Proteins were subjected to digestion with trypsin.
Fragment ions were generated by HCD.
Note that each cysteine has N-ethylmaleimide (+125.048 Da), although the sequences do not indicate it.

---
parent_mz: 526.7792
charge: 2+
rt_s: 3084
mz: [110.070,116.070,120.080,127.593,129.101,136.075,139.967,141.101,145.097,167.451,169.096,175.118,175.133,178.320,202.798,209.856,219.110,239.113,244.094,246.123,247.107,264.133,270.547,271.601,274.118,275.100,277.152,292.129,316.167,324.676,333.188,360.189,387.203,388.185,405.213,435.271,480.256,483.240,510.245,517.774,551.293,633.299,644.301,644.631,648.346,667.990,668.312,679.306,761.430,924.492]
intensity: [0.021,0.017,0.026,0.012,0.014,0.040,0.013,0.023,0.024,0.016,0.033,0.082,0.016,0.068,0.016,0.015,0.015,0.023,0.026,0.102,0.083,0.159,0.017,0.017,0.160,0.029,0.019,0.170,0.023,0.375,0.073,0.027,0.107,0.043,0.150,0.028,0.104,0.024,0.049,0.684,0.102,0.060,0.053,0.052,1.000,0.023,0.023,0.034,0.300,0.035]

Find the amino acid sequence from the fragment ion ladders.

Taking the precursor at m/z 526.7792 with its charge of 2+, we get a neutral mass of 1051.544 Da.

y series read C-terminus first; origin at water plus a proton (19.018):
y1 175.118: +156.100 = R
y3 333.188: +158.070 = perhaps A + S, or G + T (order unknown)
y4 480.256: +147.068 = F
y5 551.293: +71.037 = A
y6 648.346: +97.053 = P
y7 761.430: +113.084 = L/I
y8 924.492: +163.062 = Y
Between the last y ion and the whole peptide (MH+): 128.06 = Q

The b series goes from the N-terminus, and its starting value is a proton (1.007):
b2 292.129: +291.122 = perhaps Q + Y (order unknown)
b3 405.213: +113.084 = L/I

Together the steps give QYLPAF{158.070}R, with each open stretch written as its mass. Leu and Ile weigh the same, so both are written L.

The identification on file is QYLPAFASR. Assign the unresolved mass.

158.070: AS, 158.069 by calculation
The peptide's calculated mass is 1051.545 Da.

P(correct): 99%
Identified fragments: Imm-F (120.080); Imm-Y (136.075); int(PA-28) (141.101); int(PA) (169.096); y1 (175.118); a2 (264.133); b2-18 (274.118); b2-17 (275.100); int(YL) (277.152); b2 (292.129); int(PAF) (316.167); y6(2+) (324.676); y3 (333.188); b3-18 (387.203); b3-17 (388.185); b3 (405.213); y4 (480.256); precursor-18(2+) (517.774); y5 (551.293); y6 (648.346); y7 (761.430); y8 (924.492)